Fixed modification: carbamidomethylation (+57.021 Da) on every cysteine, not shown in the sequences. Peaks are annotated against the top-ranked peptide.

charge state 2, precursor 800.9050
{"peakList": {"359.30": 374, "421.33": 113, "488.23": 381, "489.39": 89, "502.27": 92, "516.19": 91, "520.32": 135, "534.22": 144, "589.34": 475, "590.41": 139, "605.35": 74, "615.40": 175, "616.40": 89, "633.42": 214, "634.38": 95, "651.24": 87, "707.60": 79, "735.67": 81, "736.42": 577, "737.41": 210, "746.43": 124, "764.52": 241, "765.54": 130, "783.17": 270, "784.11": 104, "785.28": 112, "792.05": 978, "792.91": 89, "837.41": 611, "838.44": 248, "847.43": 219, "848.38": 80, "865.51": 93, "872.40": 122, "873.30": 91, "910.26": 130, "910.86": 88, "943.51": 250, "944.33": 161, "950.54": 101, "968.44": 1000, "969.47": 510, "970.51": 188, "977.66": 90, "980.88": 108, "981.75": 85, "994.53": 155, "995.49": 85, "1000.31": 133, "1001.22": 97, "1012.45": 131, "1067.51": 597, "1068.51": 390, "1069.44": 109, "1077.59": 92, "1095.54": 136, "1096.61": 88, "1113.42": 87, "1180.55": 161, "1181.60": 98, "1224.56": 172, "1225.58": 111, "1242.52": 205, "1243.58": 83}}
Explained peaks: 359.30 = y(3) +PSR, 488.23 = y(4) +E, 589.34 = y(5) +T, 736.42 = y(6) +F, 837.41 = y(7) +T, 968.44 = y(8) +M, 1067.51 = y(9) +V, 1180.55 = y(10) +L, 421.33 = b(4), 534.22 = b(5) +L, 633.42 = b(6) +V, 764.52 = b(7) +M, 865.51 = b(8) +T, 1012.45 = b(9) +F, 1113.42 = b(10) +T, 1242.52 = b(11) +E, 516.19 = b(5)-H2O, 615.40 = b(6)-H2O, 746.43 = b(7)-H2O, 847.43 = b(8)-H2O, 994.53 = b(9)-H2O, 1095.54 = b(10)-H2O, 1224.56 = b(11)-H2O, 605.35 = a(6), 792.05 = prec-H2O²⁺, 489.39 = y(4) M+1, 590.41 = y(5) M+1, 616.40 = b(6)-H2O M+1, 634.38 = b(6) M+1, 737.41 = y(6) M+1, 765.54 = b(7) M+1, 838.44 = y(7) M+1, 848.38 = b(8)-H2O M+1, 969.47 = y(8) M+1, 995.49 = b(9)-H2O M+1, 1068.51 = y(9) M+1, 1096.61 = b(10)-H2O M+1, 1181.60 = y(10) M+1, 1225.58 = b(11)-H2O M+1, 1243.58 = b(11) M+1
Possible sequences:
  IGSYLVMTFTEPSR - 0.99
Modifications: none
Chemical formula: C72H113N17O22S
Calculated mass: 1599.7967 Da
Mass error: -0.8 ppm
Cleavages seen: 8 of 13
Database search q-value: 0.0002
Measured neutral mass: 1599.795 Da
Residues the ladder does not order: I1-Y4, P12-R14

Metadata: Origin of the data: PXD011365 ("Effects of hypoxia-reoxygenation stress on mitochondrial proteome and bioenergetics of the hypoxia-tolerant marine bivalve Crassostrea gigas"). Sample source (organism): Magallana gigas. Experimental condition: material: gill mitochondria; extract: phosphoprotein-enriched mitochondrial proteins. The proteins had been digested by trypsin. Fragments were measured at unit resolution, so match them within 0.5 m/z.